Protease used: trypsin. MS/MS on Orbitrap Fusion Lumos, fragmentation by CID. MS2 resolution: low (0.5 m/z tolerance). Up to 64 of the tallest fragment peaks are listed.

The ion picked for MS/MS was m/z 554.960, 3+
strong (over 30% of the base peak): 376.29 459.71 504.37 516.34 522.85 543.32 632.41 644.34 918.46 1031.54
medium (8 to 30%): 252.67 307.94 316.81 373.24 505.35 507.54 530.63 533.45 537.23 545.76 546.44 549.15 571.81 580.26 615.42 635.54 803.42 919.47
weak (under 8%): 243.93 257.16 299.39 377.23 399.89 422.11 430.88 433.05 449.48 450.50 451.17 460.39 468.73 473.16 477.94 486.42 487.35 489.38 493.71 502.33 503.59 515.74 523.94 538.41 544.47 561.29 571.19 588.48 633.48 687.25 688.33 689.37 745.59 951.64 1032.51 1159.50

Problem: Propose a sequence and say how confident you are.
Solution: [TMT6plex]-GGEDTNDLQQK[TMT6plex] 0.99

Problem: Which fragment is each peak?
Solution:
516.34  b8++
504.37  y2
376.29  y1
918.46  b7
632.41  y3
644.34  b10++
459.71  b7++
1031.54  b8
580.26  b9++
316.81  y3++
549.15  precursor-H2O+++
635.54  b10-H2O++
803.42  b6
507.54  b8-H2O++
615.42  y3-NH3
505.35  y2 isotope
373.24  y4++
252.67  y2++
919.47  b7 isotope
689.37  b5
473.16  b3
1032.51  b8 isotope
430.88  y5++
487.35  y2-NH3
633.48  y3 isotope
1159.50  b9
377.23  y1 isotope
486.42  y2-H2O
745.59  y4

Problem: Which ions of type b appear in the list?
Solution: b3, b5, b6, b7, b8, b9 and b10.